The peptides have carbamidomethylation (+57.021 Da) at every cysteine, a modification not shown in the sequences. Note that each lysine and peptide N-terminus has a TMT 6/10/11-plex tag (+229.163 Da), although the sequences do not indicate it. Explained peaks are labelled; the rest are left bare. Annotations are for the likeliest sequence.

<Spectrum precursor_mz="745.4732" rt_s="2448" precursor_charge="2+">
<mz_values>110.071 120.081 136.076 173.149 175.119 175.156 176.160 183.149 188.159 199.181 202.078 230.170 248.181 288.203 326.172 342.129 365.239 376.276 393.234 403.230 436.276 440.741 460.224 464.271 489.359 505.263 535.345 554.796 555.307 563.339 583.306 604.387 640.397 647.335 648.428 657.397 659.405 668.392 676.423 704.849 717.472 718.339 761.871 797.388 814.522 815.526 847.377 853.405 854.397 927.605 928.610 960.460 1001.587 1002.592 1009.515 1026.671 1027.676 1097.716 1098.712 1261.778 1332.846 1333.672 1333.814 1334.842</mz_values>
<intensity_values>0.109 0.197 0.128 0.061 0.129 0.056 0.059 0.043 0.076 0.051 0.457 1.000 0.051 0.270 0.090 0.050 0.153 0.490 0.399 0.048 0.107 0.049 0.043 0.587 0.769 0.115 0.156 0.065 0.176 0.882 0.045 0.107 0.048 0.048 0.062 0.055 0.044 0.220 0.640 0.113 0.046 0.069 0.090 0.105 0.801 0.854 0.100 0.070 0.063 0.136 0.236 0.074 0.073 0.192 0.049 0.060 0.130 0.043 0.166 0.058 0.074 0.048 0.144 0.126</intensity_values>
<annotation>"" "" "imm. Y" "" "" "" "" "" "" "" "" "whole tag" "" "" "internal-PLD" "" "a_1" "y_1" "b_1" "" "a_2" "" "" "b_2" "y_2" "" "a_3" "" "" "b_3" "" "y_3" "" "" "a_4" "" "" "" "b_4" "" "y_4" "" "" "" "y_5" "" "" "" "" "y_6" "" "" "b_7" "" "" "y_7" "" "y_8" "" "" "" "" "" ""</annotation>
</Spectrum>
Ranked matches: {"YAVIPLDLK": "99%"}
Chemical formula: C66[13C]8H122N12[15N]2O17
Calculated mass: 1488.9321 Da
Precursor mass error: -0.2 ppm
Explained intensity: 56%
Backbone bonds with an ion: 8 of 8
From protein: SDR family oxidoreductase (EU348_07760, A0A411DLA3)
Order not fixed by the main ion series: none

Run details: Source species: Chryseobacterium sp. P567. Recorded for this sample: strain: WX1; material: cells; time: 24 h; medium: doxycycline degradation medium. Protease for the digest: trypsin. The instrument was Orbitrap Exploris 480, and the fragmentation method was HCD.